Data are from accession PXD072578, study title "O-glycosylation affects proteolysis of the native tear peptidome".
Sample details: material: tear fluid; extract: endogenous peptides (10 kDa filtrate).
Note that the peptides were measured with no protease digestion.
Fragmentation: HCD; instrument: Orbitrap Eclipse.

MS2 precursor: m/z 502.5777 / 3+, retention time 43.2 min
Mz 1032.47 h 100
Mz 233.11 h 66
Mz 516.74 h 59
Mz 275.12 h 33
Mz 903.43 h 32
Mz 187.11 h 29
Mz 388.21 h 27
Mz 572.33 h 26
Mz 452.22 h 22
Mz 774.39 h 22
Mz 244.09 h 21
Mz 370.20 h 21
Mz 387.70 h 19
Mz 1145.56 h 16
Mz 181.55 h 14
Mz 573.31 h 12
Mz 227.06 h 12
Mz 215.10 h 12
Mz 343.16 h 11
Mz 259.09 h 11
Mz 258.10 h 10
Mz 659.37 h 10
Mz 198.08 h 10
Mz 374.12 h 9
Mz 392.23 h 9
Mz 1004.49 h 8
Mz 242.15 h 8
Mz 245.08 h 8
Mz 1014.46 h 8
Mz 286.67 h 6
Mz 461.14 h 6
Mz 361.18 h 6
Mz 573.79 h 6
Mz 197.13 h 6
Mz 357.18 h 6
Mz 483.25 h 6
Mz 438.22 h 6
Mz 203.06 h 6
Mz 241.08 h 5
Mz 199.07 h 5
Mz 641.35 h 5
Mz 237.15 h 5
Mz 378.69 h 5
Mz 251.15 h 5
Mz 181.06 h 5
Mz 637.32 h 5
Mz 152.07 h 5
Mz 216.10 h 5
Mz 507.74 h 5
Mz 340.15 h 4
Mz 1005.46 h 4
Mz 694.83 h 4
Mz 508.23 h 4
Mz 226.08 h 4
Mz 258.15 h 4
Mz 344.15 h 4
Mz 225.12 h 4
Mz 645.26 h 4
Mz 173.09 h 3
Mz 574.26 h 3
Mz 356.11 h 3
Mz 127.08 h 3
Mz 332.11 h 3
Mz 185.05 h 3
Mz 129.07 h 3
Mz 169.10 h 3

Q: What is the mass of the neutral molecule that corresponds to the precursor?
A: 1504.711 Da, i.e. (m/z − 1.00728) × 3.

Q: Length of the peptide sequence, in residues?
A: 13 residues long.

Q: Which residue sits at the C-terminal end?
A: V (valine).

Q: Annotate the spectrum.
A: 215.10 is y2-H2O, 216.10 is internal QD-CO, 227.06 is internal DE-H2O, 233.11 is y2, 241.08 is internal EE-H2O, 242.15 is b4-H2O^2+, 244.09 is internal QD, 245.08 is internal DE, 251.15 is b4^2+, 259.09 is internal EE, 275.12 is b2, 286.67 is b5^2+, 332.11 is internal SDE, 343.16 is y3-H2O, 344.15 is y3-NH3, 356.11 is internal DEE-H2O, 357.18 is internal IQD, 361.18 is y3, 370.20 is b3-H2O, 374.12 is internal DEE, 378.69 is b7-H2O^2+, 387.70 is b7^2+, 388.21 is b3, 452.22 is b8^2+, 507.74 is b9-H2O^2+, 516.74 is b9^2+, 572.33 is b5, 637.32 is b11^2+, 641.35 is b6-H2O, 659.37 is b6, 694.83 is b12^2+, 774.39 is b7, 903.43 is b8, 1005.46 is y9, 1014.46 is b9-H2O, 1032.47 is b9, 1145.56 is b10

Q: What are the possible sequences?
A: HHLLASDEEIQDV (high, 99%)

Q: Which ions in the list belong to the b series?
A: b2, b3, b4, b5, b6, b7, b8, b9, b10, b11 and b12.

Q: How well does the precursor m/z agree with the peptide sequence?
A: Calculation gives m/z 502.5792, hence an error of -3.0 ppm.

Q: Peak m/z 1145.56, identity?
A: You are looking at b10 at m/z 1145.56, which corresponds to the first 10 residues (HHLLASDEEI), charge 1+.

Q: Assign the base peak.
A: m/z 1032.47, ion b9, the first 9 residues (HHLLASDEE), charge 1+.